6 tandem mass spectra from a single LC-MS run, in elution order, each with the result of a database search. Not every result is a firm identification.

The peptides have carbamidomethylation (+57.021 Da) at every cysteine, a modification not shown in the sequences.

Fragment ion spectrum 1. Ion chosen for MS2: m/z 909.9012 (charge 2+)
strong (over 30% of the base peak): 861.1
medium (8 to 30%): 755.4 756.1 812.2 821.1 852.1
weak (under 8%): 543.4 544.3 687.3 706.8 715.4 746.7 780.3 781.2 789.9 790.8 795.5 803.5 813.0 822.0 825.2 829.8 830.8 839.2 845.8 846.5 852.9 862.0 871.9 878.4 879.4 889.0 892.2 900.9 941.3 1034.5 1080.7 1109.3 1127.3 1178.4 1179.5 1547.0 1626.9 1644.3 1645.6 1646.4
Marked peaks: y5 (543.4), y7 +AS(+79.97) (781.2), y8 +P (878.4), y13^2+ (755.4), b8 (941.3), y8-H3PO4 (780.3), y14-H3PO4^2+ (789.9), y14-H2O^2+ (829.8), b7-H3PO4 (687.3), b11-H3PO4 (1178.4), prec-H3PO4^2+ (861.1), y5 iso1 (544.3), y8 iso1 (879.4), b11-H3PO4 iso1 (1179.5)
Proposed peptide: AAS(+79.97)PYSQRPAS(+79.97)PTAVR - 85%; AASPY(+79.97)SQRPAS(+79.97)PTAVR - 5%
The fragments leave the site open.
Monoisotopic mass: 1817.7863 Da
Order taken from the database: A1-S3, P4-R8, A10-S11, P12-R16

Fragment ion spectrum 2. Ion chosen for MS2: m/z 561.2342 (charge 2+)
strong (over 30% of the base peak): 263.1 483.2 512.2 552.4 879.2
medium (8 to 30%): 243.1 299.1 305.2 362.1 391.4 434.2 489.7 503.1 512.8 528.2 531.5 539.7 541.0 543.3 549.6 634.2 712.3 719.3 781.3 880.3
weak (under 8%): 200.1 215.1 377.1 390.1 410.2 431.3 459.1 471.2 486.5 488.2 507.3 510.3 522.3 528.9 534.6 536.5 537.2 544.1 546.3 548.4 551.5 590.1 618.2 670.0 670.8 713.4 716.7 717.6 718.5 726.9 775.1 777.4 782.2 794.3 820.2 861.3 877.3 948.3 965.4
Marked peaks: y3 +TGK (305.2), y4 +E (434.2), y6 +FM (712.3), y7 +S(+79.97) (879.2), b2 +LE (243.1), b3 +S(+79.97) (410.2), y7-H3PO4 (781.3), y7-H2O (861.3), y7-H3PO4^2+ (391.4), b4-H3PO4 (459.1), b5-H3PO4 (590.1), b6-H3PO4 (719.3), b7-H3PO4 (820.2), b8-H3PO4 (877.3), a2 (215.1), prec-H3PO4^2+ (512.2), prec-H2O^2+ (552.4), y6 iso1 (713.4), y7-H3PO4 iso1 (782.2), y7 iso1 (880.3)
Proposed peptide: LES(+79.97)FMETGK - 95%
Monoisotopic mass: 1120.4512 Da
Order taken from the database: L1-E2, F4-M5, T7-K9

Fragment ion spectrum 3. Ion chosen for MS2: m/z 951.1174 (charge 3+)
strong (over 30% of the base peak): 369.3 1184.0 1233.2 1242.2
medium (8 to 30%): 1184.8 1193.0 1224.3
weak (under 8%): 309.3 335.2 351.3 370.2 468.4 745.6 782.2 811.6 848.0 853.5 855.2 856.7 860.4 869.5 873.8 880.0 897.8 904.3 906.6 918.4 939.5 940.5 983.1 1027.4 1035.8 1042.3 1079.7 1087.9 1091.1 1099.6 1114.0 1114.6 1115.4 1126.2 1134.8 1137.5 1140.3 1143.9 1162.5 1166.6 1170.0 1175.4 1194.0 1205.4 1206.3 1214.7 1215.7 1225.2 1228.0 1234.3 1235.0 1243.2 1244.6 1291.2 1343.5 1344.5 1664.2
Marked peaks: y3 +PPR (369.3), y8 (853.5), y11 +SSS (1114.6), y18^2+ (856.7), y20^2+ +PR (983.1), b10 (1140.3), b25^2+ (1242.2), b17-H2O^2+ (860.4), b25-H2O^2+ (1233.2), b24-H2O^2+ or b24-NH3^2+ (1184.0), b24^2+ or b25-H3PO4^2+ (1193.0), y3 iso1 (370.2)
Proposed peptide: AVSS(+79.97)PPTS(+79.97)PRPGSAATISSSASNIVPPR - 55%; AVS(+79.97)SPPTS(+79.97)PRPGSAATISSSASNIVPPR - 15%; AVS(+79.97)S(+79.97)PPTSPRPGSAATISSSASNIVPPR - 10%; something unlisted - 20%
The fragments leave the site open.

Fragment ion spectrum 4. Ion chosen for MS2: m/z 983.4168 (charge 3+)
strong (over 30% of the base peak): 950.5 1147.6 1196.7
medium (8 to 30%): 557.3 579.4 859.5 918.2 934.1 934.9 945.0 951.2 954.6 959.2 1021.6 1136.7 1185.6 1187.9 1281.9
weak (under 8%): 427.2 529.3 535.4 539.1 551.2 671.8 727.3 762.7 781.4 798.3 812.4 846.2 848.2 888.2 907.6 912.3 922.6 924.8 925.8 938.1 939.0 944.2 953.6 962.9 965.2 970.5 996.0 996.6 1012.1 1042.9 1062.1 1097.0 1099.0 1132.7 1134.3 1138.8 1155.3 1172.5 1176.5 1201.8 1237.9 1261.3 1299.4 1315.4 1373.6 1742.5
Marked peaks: none
Proposed peptide: no peptide assigned

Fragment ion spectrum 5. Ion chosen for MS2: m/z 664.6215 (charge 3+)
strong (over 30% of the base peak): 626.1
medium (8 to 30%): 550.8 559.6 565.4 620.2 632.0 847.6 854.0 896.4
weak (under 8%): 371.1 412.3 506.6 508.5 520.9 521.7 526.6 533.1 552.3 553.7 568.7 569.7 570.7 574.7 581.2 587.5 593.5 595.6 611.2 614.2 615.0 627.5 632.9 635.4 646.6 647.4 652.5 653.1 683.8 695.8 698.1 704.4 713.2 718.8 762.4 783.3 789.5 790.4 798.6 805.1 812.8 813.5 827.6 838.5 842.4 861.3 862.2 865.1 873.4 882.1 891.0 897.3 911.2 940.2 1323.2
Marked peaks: y8^2+ (506.6), y9^2+ +E (570.7), y10^2+ +E (635.4), y11^2+ +S(+79.97) (718.8), y12^2+ +S (762.4), y13^2+ +T (812.8), y14^2+ +S(+79.97) (896.4), y15^2+ +S (940.2), y5-NH3 (652.5), y10-H2O^2+ (626.1), y14-H3PO4^2+ (847.6), y14-H3PO4^3+ (565.4), y15-H3PO4^2+ (891.0), b4-H3PO4 (371.1), prec-H3PO4^3+ (632.0)
Proposed peptide: LSS(+79.97)TSS(+79.97)EETQLFHIPR - 65%; LSS(+79.97)TS(+79.97)SEETQLFHIPR - 15%; LSST(+79.97)SS(+79.97)EETQLFHIPR - 5%; LS(+79.97)STSS(+79.97)EETQLFHIPR - 5%
The fragments leave the site open.

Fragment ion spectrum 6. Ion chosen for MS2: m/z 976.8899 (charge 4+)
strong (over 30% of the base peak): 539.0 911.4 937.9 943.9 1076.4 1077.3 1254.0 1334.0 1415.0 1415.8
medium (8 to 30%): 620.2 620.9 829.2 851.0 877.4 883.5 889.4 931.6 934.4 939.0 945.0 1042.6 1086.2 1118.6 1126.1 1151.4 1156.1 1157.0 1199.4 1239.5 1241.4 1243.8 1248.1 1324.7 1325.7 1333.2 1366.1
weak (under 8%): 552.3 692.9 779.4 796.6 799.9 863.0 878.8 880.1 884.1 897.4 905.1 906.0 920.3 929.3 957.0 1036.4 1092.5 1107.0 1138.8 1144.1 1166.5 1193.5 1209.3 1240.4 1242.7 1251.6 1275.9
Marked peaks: none
Proposed peptide: unidentified

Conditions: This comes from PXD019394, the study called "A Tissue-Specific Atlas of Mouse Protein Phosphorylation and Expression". Sample species: Mus musculus. Part of a tissue atlas of mouse protein expression and phosphorylation across nine tissues. These runs hold brain protein expression profiled by GeLC-MS, with 12 gel slices, and testis phosphoproteome profiled by SCX fractionation and IMAC enrichment, with 12 fractions each injected twice. Conditions of this sample: run type: fraction series; material: testis; extract: phosphopeptides, SCX-IMAC enrichment; fraction: 4. Protease for the digest: trypsin. The mass spectrometer used was LTQ Orbitrap, with CID as the fragmentation method. Fragment tolerance: 0.5 m/z.